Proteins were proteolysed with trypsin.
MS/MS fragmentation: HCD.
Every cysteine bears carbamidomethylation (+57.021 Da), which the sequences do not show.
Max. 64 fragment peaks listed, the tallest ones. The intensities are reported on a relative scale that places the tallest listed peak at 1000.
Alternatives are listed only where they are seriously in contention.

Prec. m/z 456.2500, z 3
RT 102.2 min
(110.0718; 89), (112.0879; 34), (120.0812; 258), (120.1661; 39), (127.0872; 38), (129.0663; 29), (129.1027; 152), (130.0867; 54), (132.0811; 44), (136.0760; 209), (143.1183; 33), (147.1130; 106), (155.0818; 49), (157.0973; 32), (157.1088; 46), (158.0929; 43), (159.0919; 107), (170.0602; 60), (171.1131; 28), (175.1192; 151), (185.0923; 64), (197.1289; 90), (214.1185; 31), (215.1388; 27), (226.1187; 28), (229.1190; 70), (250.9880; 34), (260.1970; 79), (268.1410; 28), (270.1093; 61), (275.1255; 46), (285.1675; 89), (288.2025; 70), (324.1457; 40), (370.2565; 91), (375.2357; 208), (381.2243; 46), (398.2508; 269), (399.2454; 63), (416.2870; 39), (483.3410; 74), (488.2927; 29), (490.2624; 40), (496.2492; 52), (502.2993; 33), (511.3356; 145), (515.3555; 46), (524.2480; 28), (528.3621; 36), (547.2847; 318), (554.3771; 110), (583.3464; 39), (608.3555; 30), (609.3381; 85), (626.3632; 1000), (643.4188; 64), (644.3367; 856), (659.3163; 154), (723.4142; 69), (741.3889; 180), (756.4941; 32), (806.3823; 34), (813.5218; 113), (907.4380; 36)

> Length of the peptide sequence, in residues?
The peptide is 12 residues long.

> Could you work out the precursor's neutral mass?
From (m/z − 1.00728) × 3 we get 1365.728 Da.

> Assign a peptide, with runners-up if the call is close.
1. RQLLDPPGDLSR: strong

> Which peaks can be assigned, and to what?
175.1192 y1, 375.2357 y3, 490.2624 y4, 547.2847 y5, 644.3367 y6, 741.3889 y7, 285.1675 b2, 398.2508 b3, 511.3356 b4, 626.3632 b5, 723.4142 b6, 157.1088 y1-H2O, 158.0929 y1-NH3, 268.1410 b2-NH3, 381.2243 b3-NH3, 608.3555 b5-H2O, 609.3381 b5-NH3, 370.2565 a3, 483.3410 a4, 127.0872 int. PG-CO, 155.0818 int. PG, 229.1190 int. LD, 270.1093 int. PGD, 112.0879 R-NH3 immonium